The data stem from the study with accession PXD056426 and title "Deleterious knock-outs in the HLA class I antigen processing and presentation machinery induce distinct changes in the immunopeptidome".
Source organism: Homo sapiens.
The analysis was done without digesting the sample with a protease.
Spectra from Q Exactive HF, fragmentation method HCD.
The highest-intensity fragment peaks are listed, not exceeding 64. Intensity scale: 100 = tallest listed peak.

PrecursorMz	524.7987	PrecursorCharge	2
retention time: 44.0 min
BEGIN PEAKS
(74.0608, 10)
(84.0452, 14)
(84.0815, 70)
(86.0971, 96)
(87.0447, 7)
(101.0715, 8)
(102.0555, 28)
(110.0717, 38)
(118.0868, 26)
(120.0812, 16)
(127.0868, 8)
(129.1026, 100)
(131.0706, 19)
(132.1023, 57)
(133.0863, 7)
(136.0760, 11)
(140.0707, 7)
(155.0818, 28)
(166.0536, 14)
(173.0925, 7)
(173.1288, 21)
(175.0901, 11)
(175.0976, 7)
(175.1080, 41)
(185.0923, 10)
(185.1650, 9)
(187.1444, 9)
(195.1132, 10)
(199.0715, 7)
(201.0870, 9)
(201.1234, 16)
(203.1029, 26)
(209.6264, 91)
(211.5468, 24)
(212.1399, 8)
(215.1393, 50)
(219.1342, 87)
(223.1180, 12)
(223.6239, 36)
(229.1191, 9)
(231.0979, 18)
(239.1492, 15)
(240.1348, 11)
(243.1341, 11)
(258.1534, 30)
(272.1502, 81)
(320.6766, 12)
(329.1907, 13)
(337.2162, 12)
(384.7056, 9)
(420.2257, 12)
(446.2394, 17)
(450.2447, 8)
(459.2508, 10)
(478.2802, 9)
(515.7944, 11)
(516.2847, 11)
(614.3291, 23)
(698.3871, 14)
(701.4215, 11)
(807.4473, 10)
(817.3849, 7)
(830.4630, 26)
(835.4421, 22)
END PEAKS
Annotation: 132.1023 y1; 219.1342 y2; 701.4215 b6; 830.4630 b7; 459.2508 b8++; 201.1234 y2-H2O; 240.1348 b2-H2O; 450.2447 b8-H2O++; 515.7944 precursor-H2O++; 516.2847 precursor-NH3++; 74.0608 immonium T; 84.0452 immonium E-H2O; 84.0815 immonium K-NH3; 86.0971 immonium L/I; 102.0555 immonium E
ID: KEKTTLESL (90%)
Elemental formula: C45H81N11O17 | Error: +1.6 ppm | Matched intensity: 32% | Cleavages seen: 3 of 8 | Species: Homo sapiens | Order not fixed by the main ion series: K1-L6